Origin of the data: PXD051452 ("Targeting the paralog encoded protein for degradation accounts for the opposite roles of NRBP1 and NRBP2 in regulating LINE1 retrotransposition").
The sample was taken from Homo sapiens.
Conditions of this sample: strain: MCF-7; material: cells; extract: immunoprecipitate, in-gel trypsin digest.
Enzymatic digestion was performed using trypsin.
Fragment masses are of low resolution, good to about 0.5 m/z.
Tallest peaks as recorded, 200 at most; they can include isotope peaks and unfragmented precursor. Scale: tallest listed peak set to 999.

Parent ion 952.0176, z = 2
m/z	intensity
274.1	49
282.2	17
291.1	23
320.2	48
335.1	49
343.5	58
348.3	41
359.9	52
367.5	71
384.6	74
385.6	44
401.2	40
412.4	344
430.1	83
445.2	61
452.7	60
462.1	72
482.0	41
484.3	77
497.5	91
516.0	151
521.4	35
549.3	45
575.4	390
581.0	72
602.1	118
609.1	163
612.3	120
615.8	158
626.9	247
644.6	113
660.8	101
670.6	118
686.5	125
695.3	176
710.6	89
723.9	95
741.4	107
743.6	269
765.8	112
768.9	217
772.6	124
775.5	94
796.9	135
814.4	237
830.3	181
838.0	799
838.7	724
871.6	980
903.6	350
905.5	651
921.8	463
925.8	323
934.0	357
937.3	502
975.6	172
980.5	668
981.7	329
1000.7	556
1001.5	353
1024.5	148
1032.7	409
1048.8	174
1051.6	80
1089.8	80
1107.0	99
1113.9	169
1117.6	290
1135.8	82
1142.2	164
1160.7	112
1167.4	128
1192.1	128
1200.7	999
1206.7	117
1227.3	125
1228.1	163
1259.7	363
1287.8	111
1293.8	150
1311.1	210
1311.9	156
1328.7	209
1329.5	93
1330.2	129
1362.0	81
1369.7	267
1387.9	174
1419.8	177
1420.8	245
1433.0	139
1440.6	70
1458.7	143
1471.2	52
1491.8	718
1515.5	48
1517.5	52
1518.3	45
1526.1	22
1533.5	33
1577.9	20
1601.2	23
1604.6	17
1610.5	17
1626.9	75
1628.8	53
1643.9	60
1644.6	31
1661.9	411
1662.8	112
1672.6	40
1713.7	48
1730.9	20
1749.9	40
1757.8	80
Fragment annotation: 282.2 is b3-NH3 | 412.4 is b4 | 445.2 is y4 | 575.4 is b5 | 581.0 is b11++ | 644.6 is y6 | 686.5 is b6-NH3 | 743.6 is y7 | 772.6 is b7-H2O | 871.6 is y9 | 903.6 is b8 | 1000.7 is y10 | 1032.7 is b9 | 1089.8 is b10 | 1160.7 is b11 | 1200.7 is y12 | 1259.7 is b12 | 1328.7 is y13 | 1329.5 is y13 M+1 | 1369.7 is b13-H2O | 1387.9 is b13 | 1491.8 is y14 | 1626.9 is b16-NH3 | 1661.9 is y16 | 1662.8 is y16 M+1
Sequence: (+26)-SKGIYQSLEGAVQAGQLK
Assignment confidence: 90%
Mods: an acetaldehyde adduct on the N-terminus; Monoisotopic mass: 1902.0211 Da; Mass error: -0.2 ppm; Explained intensity: 36%; Cleavages seen: 11 of 17; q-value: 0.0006; Protein match: Plectin (PLEC, Q15149); Species: Homo sapiens; Neutral mass: 1902.021 Da; Order not shown by the fragments: S1-K2, G3-I4, S7-L8, G15-K18